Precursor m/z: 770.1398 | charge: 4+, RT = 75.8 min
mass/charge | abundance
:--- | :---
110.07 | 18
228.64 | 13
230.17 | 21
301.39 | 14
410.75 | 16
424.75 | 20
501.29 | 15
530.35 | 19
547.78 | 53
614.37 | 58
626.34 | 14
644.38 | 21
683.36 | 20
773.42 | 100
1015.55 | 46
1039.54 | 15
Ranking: {"[TMT6plex]-TLAEEIEVVDGPDDNGEMFTRPGK[TMT6plex]": 0.90}
Elemental formula: C127[13C]8H215N31[15N]2O46S; Calculated mass: 3076.5429 Da; Precursor mass error: -4.1 ppm; Bond coverage: 6 of 23; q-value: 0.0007; Taxon: Danio rerio; Neutral mass: 3076.530 Da
Peak identities: {"530.35": "y3", "626.34": "y9 2+", "683.36": "y10 2+", "644.38": "b4", "773.42": "b5", "1015.55": "b7", "230.17": "whole tag"}

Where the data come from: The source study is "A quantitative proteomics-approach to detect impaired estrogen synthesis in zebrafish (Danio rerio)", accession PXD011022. Sample species: Danio rerio. Conditions of this sample: material: liver; time: 21 days exposure. Proteins were cut into peptides with trypsin. These spectra were measured on Q Exactive.